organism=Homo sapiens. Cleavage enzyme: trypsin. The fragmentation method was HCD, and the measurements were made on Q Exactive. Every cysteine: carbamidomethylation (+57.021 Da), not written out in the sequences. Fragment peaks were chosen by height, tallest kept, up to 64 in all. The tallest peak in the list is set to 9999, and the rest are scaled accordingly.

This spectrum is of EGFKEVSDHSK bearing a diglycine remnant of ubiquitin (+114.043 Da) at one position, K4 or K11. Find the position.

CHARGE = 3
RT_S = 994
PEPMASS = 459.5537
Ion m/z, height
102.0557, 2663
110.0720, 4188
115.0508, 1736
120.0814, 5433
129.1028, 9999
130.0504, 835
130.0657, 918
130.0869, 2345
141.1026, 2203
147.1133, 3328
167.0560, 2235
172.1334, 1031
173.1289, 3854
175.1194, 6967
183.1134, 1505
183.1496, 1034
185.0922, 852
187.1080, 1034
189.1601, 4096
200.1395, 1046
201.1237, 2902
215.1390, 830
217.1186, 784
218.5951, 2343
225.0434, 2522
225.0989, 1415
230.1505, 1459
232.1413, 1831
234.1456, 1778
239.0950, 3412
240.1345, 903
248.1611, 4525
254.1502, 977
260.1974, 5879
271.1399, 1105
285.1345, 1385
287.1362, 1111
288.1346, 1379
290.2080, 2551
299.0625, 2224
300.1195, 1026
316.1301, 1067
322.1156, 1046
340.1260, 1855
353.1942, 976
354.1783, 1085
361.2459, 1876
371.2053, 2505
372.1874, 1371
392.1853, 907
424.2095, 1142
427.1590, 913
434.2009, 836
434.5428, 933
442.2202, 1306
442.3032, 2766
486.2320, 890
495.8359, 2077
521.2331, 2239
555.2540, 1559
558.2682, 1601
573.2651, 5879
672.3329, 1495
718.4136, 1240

It sits on K4: EGFK[GG]EVSDHSK. For y(1) at 147.1133, y(2) at 234.1456 and y(3) at 371.2053, K4 gives a match and placement on K11 gives none.

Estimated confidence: 99%
Identified fragments: 129.1028 (y(1)-18), 573.2651 (y(5)), 120.0814 (Imm-F), 110.0720 (Imm-H), 147.1133 (y(1)), 102.0557 (a(1)), 371.2053 (y(3)), 130.0869 (y(1)-17), 340.1260 (int. SDH), 234.1456 (y(2)), 558.2682 (b(4)-18), 555.2540 (y(5)-18), 672.3329 (y(6)), 287.1362 (y(5)^2), 354.1783 (y(3)-17), 316.1301 (b(3)-18), 322.1156 (int. SDH-18), 353.1942 (y(3)-18), 427.1590 (int. SDHS), 392.1853 (y(7)-18^2), 486.2320 (y(4)), 217.1186 (y(2)-17)